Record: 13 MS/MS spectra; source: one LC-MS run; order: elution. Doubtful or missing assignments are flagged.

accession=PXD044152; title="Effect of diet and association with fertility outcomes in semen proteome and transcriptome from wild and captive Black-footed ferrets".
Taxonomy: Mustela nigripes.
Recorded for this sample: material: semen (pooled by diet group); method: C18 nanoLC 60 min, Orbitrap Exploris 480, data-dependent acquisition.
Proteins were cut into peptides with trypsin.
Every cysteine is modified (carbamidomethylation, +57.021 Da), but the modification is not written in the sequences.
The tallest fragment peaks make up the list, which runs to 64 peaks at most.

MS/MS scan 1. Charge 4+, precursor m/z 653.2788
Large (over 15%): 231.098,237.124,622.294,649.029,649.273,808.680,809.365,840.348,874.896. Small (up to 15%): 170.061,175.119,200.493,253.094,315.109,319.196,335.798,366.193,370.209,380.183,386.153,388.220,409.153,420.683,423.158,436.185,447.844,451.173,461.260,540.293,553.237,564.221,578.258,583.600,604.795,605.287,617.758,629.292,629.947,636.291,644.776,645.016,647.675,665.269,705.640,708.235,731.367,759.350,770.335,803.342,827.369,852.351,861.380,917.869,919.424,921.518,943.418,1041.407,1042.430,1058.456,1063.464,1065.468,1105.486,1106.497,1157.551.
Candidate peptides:
  WN(+0.98)GHNDHMGSCRPIGMHGENFR [70%]
  WNGHN(+0.98)DHMGSCRPIGMHGENFR [20%]
Protein: Gamma-crystallin N (CRYGN, M3YC57) | Neutral mass: 2609.086 Da
Fragment matches, taking the likeliest candidate:
175.119,y(1)+
380.183,y(6)++
423.158,b(7)-NH3++
583.600,y(15)+++
622.294,y(5)+
629.292,y(16)+++
649.029,precursor-NH3++++
705.640,y(18)+++
708.235,b(6)-NH3+
759.350,y(6)+
770.335,y(20)+++
808.680,y(21)+++
809.365,y(14)++
852.351,b(15)-NH3++
874.896,y(15)++
917.869,b(16)-NH3++
943.418,y(16)++
1157.551,y(10)+

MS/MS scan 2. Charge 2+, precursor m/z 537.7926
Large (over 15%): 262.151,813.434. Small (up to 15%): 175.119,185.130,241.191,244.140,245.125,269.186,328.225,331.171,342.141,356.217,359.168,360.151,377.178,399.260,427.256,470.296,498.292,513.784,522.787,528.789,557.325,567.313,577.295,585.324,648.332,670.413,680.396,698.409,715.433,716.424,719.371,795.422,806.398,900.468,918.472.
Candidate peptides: no peptide assigned
Neutral mass: 1073.571 Da

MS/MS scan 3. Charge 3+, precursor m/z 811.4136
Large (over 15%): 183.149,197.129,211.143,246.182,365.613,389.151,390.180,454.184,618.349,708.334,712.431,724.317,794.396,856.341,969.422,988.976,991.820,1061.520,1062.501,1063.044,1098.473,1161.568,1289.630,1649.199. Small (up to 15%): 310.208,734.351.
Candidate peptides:
  IPVPEDKYTVQVDAEEKEDVK with an M+1 precursor [90%]
Elemental formula: C107H171N25O39 | Calculated monoisotopic mass: 2430.2166 Da | Matched intensity: 47% | Neutral mass: 2431.219 Da (M+1 peak)
Fragment matches:
183.149,a(2)+
197.129,PV internal
211.143,b(2)+
246.182,y(2)+
618.349,y(5)+
1061.520,y(18)++
1062.501,y(9)+
1161.568,y(10)+
1289.630,y(11)+

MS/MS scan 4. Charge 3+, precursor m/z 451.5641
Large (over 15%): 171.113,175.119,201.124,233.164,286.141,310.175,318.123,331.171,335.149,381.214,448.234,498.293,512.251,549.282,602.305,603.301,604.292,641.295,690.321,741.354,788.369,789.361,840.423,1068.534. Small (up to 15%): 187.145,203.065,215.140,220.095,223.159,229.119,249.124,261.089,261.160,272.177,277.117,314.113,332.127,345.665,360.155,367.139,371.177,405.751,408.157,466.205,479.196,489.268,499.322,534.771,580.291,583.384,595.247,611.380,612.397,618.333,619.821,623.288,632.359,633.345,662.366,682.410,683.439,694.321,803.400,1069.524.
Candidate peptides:
  SSRPFDLTLCR with an M+1 precursor [99%]
Elemental formula: C57H94N18O18S | Calculated monoisotopic mass: 1350.6714 Da | Matched intensity: 30% | Protein: Inactive ribonuclease-like protein 10 (RNASE10, M3Z3V8) | Neutral mass: 1351.670 Da (M+1 peak)
Fragment matches:
175.119,y(1)+
318.123,y(2)-NH3+
331.171,b(3)+
335.149,y(2)+
345.665,b(6)++
360.155,PFD internal
448.234,y(3)+
549.282,y(4)+
662.366,y(5)+
690.321,b(6)+
803.400,b(7)+

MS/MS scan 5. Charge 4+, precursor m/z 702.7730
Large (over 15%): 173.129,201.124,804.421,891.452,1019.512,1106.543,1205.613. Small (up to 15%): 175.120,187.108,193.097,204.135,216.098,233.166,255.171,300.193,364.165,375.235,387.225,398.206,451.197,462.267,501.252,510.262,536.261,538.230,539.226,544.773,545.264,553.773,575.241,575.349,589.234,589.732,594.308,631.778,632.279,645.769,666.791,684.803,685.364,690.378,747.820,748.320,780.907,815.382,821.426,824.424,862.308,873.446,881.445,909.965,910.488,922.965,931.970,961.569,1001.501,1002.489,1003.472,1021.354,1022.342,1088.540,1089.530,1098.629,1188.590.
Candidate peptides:
  NKCQFHSDCIFGYECCYSSCGK with an M+1 precursor [70%]
  anything else [30%]
Neutral mass: 2807.063 Da (M+1 peak)
Fragment matches:
187.108,y(2)-NH3+
204.135,y(2)+
364.165,y(3)+
451.197,y(4)+
538.230,y(5)+
589.234,b(9)++
589.732,b(9)++ iso1
645.769,b(10)++
747.820,b(12)++
748.320,b(12)++ iso1
1021.354,y(8)+

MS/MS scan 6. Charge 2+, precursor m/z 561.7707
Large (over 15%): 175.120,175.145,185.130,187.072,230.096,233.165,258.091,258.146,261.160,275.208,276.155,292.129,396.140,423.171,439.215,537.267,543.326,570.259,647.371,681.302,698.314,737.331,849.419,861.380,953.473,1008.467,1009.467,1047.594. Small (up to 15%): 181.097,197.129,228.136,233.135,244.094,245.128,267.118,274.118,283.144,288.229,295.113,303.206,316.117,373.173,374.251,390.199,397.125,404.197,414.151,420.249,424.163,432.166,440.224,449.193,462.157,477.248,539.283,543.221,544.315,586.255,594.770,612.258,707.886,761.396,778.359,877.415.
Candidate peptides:
  LFYQMYEK with an M+1 precursor [99%]
Elemental formula: C54H76N10O14S | Calculated monoisotopic mass: 1120.5263 Da | Matched intensity: 27% | Neutral mass: 1121.527 Da (M+1 peak)
Fragment matches:
233.165,a(2)+
258.146,y(2)-H2O+
261.160,b(2)+
276.155,y(2)+
423.171,YQM internal
439.215,y(3)+
570.259,y(4)+
698.314,y(5)+
861.380,y(6)+

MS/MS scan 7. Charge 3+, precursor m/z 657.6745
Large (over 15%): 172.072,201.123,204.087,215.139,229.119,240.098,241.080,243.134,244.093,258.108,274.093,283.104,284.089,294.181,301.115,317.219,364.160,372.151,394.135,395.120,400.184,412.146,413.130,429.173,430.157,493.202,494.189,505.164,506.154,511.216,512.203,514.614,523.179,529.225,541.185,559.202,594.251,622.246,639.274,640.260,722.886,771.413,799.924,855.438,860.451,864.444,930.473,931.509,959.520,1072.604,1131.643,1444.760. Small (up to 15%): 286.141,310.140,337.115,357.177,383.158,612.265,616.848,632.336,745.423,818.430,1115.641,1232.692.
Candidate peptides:
  LEEGPPDTTVLTREDGLK with an M+1 precursor [99%]
Elemental formula: C84H140N22O32 | Calculated monoisotopic mass: 1969.0004 Da | Matched intensity: 27% | Protein: Pyruvate dehydrogenase E1 component subunit alpha (PDHA2, A0A8U0SWV0) | Neutral mass: 1970.002 Da (M+1 peak)
Fragment matches:
215.139,a(2)+
243.134,b(2)+
286.141,DGL internal
310.140,PPD internal
317.219,y(3)+
616.848,y(11)++
722.886,y(13)++
771.413,y(14)++
799.924,y(15)++
818.430,y(7)+
855.438,y(16)-H2O++
864.444,y(16)++
931.509,y(8)+
1131.643,y(10)+
1232.692,y(11)+
1444.760,y(13)+

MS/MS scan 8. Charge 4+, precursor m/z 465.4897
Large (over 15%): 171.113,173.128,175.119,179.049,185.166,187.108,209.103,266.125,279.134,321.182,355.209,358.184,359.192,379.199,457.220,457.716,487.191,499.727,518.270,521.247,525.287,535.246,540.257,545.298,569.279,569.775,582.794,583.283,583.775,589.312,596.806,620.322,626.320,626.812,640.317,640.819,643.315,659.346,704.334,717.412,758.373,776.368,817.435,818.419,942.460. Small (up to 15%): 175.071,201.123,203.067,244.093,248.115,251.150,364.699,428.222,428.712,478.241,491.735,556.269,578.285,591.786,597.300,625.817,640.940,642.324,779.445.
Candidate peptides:
  SPSKENIADVLDAYHAK with an M+1 precursor [90%]
Elemental formula: C81H128N22O28 | Calculated monoisotopic mass: 1856.9268 Da | Matched intensity: 24% | Neutral mass: 1857.930 Da (M+1 peak)
Fragment matches:
201.123,y(2)-NH3+
355.209,y(3)+
518.270,y(4)+
589.312,y(5)+
626.320,b(12)-H2O++
626.812,b(12)-NH3++
643.315,b(6)+
704.334,y(6)+
817.435,y(7)+
942.460,b(9)+

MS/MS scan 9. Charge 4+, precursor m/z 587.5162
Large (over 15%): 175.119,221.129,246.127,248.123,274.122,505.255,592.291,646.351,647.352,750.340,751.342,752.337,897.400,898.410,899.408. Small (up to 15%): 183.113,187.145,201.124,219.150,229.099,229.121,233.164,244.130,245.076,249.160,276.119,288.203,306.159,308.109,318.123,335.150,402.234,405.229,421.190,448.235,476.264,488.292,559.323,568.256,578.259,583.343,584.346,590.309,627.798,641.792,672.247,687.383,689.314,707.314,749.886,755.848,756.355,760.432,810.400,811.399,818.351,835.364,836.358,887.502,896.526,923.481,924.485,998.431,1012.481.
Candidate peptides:
  LDKDKPDYCFLDEDSGLCR with an M+1 precursor [99%]
Elemental formula: C99H152N26O36S2 | Calculated monoisotopic mass: 2345.0304 Da | Matched intensity: 18% | Neutral mass: 2346.036 Da (M+1 peak)
Fragment matches:
175.119,y(1)+
201.124,a(2)+
229.121,b(2)+
318.123,y(2)-NH3+
335.150,y(2)+
448.235,y(3)+
505.255,y(4)+
568.256,b(9)++
592.291,y(5)+
641.792,b(10)++
707.314,y(6)+
755.848,b(12)++
756.355,b(12)++ iso1
818.351,y(7)-H2O+
836.358,y(7)+

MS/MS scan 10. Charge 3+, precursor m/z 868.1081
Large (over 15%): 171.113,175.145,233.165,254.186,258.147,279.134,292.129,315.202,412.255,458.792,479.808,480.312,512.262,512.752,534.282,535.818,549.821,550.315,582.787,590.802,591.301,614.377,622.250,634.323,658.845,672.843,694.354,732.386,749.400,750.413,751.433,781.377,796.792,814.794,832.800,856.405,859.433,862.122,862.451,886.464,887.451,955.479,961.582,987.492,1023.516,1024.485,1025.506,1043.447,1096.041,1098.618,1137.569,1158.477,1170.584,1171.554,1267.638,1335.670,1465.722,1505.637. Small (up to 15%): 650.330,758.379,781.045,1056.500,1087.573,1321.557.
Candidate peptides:
  IGSN(+0.98)ALHMAQLPTPFHSTSQAPPAK [80%]
  IGSNALHMAQ(+0.98)LPTPFHSTSQAPPAK [10%]
Neutral mass: 2601.302 Da
Fragment matches, taking the likeliest candidate:
171.113,b(2)+
258.147,b(3)+
315.202,y(3)+
412.255,y(4)+
512.262,y(10)++
512.752,b(10)++
634.323,y(12)++
694.354,b(7)+
886.464,y(9)+
987.492,b(19)-H2O++
1023.516,y(10)+
1024.485,b(10)+
1096.041,b(21)++
1137.569,b(11)+
1170.584,y(11)+
1267.638,y(12)+
1335.670,b(13)+
1465.722,y(14)+

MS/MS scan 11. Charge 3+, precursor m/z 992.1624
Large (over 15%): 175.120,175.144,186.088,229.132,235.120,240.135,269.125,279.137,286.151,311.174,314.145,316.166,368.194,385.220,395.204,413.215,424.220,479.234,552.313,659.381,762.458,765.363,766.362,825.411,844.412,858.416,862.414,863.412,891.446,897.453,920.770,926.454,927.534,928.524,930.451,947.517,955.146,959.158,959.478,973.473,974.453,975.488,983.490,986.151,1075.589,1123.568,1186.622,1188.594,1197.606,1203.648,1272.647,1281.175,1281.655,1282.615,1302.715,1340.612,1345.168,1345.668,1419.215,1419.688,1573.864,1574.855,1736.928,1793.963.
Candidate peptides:
  AGGAGVPAFYTSTGYGTLVQQGGAPIKYNK with an M+1 precursor [45%]
  anything else [55%]
Neutral mass: 2973.465 Da (M+1 peak)
Fragment matches:
186.088,b(3)+
286.151,a(5)+
314.145,b(5)+
316.166,PAF internal
385.220,a(6)+
395.204,b(6)-H2O+
413.215,b(6)+
424.220,y(3)+
552.313,y(4)+
762.458,y(6)+
891.446,b(10)+
947.517,y(9)+
986.151,precursor-NH3+++
1075.589,y(10)+
1123.568,y(21)++
1186.622,y(11)-NH3+
1188.594,y(22)-NH3++
1203.648,y(11)+
1272.647,y(24)-NH3++
1281.175,y(24)++
1302.715,y(12)+
1573.864,y(15)+
1574.855,y(15)+ iso1
1736.928,y(16)+
1793.963,y(17)+

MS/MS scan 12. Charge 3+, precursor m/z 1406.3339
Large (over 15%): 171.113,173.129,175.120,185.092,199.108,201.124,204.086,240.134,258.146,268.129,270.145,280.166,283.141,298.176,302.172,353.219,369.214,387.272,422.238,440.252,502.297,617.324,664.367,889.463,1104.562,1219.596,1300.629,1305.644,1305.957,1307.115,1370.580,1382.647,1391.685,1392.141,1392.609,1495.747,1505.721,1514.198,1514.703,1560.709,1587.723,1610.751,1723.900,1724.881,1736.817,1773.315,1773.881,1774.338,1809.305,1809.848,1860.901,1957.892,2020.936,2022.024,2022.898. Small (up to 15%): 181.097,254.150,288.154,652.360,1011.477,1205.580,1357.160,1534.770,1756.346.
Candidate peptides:
  SLTPSLAGSNNFEDAVSDYIICHLDLYDSQSSVNDVIR with an M+2 precursor [70%]
  SLTPSLAGSN(+0.98)NFEDAVSDYIICHLDLYDSQSSVNDVIR with an M+1 precursor [10%]
  SLTPSLAGSNN(+0.98)FEDAVSDYIICHLDLYDSQSSVNDVIR with an M+1 precursor [5%]
Neutral mass: 4215.980 Da (M+2 peak)
Fragment matches, taking the likeliest candidate:
173.129,a(2)+
175.120,y(1)+
201.124,b(2)+
240.134,AVS-H2O internal
258.146,AVS internal
280.166,PSL-H2O internal
298.176,PSL internal
302.172,b(3)+
369.214,PSLA internal
387.272,y(3)+
502.297,y(4)+
652.360,b(7)-H2O+
889.463,y(8)+
1104.562,y(10)+
1205.580,y(20)++
1219.596,y(11)+
1300.629,b(13)-H2O+
1382.647,y(12)+
1391.685,y(24)++
1495.747,y(13)+
1610.751,y(14)+
1773.315,y(31)++
1860.901,y(16)+
2020.936,y(17)+

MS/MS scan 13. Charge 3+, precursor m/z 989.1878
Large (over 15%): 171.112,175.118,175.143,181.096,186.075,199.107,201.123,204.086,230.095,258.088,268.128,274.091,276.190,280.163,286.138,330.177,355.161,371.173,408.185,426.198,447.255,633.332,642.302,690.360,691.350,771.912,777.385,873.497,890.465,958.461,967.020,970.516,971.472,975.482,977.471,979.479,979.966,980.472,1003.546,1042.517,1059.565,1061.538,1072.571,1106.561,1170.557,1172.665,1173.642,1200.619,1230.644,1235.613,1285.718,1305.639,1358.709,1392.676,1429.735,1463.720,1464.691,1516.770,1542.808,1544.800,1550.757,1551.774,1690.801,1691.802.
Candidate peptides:
  GLYGINEEVFLSVPCILGENGITDLIK with an M+2 precursor [90%]
Elemental formula: C134H215N31O42S | Calculated monoisotopic mass: 2962.5362 Da | Matched intensity: 24% | Protein: L-lactate dehydrogenase (LOC101686916, A0A8U0NHL0) | Neutral mass: 2964.542 Da (M+2 peak)
Fragment matches:
171.112,b(2)+
371.173,PCI internal
447.255,LYGI internal
771.912,y(14)++
873.497,y(8)+
958.461,b(9)-NH3+
975.482,b(9)+
1059.565,y(10)+
1172.665,y(11)+
1230.644,y(22)++
1235.613,b(11)+
1285.718,y(12)+
1305.639,b(12)-NH3+
1542.808,y(14)+